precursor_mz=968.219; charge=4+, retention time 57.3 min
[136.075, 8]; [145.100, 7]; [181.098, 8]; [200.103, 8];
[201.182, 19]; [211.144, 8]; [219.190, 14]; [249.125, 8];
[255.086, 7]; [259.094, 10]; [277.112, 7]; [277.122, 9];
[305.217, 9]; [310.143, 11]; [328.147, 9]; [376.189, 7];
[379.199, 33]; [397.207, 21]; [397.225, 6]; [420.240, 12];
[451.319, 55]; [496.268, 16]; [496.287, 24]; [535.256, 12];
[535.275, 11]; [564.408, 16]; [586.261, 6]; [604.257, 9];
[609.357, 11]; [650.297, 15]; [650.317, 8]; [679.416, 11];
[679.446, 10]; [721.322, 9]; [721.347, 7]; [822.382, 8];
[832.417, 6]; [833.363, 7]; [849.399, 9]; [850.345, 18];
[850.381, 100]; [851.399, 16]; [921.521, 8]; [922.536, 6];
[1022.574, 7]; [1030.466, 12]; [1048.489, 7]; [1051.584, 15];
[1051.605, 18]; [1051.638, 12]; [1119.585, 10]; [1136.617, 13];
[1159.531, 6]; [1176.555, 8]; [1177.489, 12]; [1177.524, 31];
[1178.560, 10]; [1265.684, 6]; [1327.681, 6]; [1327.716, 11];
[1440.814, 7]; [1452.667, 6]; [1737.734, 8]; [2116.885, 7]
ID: (+304.21)-DN(+0.98)DAEPTEFEETAAQYLFDLENTNQDLK(+304.21), 0.98
Molecular formula: C154[13C]14H253N39[15N]2O63; Calculated monoisotopic mass: 3868.8264 Da; Matched intensity: 46%; Bonds covered: 15 of 27; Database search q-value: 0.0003; Protein match: 40S ribosomal protein S7 (Ahy_A04g017107, A0A445DA11); Taxon: Arachis hypogaea; Stretches of unproven order: P6-T7, F9-Y16, L17-L20, N24-Q25
Interpreted peaks:
[136.075, 8] = Imm-Y; [145.100, 7] = ?; [181.098, 8] = ?; [200.103, 8] = AQ internal;
[201.182, 19] = ?; [211.144, 8] = ?; [219.190, 14] = ?; [249.125, 8] = ?;
[255.086, 7] = ?; [259.094, 10] = EE internal; [277.112, 7] = ?; [277.122, 9] = ?;
[305.217, 9] = ?; [310.143, 11] = ?; [328.147, 9] = ?; [376.189, 7] = LFD internal;
[379.199, 33] = ?; [397.207, 21] = ?; [397.225, 6] = ?; [420.240, 12] = b_1;
[451.319, 55] = y_1; [496.268, 16] = ?; [496.287, 24] = ?; [535.256, 12] = ?;
[535.275, 11] = b_2; [564.408, 16] = y_2; [586.261, 6] = ?; [604.257, 9] = ?;
[609.357, 11] = ?; [650.297, 15] = b_3; [650.317, 8] = ?; [679.416, 11] = y_3;
[679.446, 10] = ?; [721.322, 9] = b_4; [721.347, 7] = ?; [822.382, 8] = a_5;
[832.417, 6] = ?; [833.363, 7] = b_5-NH3; [849.399, 9] = ?; [850.345, 18] = ?;
[850.381, 100] = b_5; [851.399, 16] = ?; [921.521, 8] = y_5; [922.536, 6] = ?;
[1022.574, 7] = y_6; [1030.466, 12] = b_7-H2O; [1048.489, 7] = b_7; [1051.584, 15] = ?;
[1051.605, 18] = ?; [1051.638, 12] = ?; [1119.585, 10] = y_7-NH3; [1136.617, 13] = y_7;
[1159.531, 6] = ?; [1176.555, 8] = ?; [1177.489, 12] = ?; [1177.524, 31] = b_8;
[1178.560, 10] = ?; [1265.684, 6] = y_8; [1327.681, 6] = ?; [1327.716, 11] = ?;
[1440.814, 7] = ?; [1452.667, 6] = ?; [1737.734, 8] = b_13-NH3; [2116.885, 7] = b_16

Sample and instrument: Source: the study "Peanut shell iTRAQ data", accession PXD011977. The sample under study is from Arachis hypogaea. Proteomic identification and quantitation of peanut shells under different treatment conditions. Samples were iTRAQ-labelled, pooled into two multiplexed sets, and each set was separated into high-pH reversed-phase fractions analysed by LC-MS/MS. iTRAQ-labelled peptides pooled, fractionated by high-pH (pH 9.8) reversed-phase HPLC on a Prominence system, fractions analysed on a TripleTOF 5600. Recorded for this sample: run type: fraction series; material: shell; extract: high-pH reversed-phase peptide fraction; itraq channels: mixed treatment conditions. The digestion used trypsin. Data acquired on TripleTOF 5600.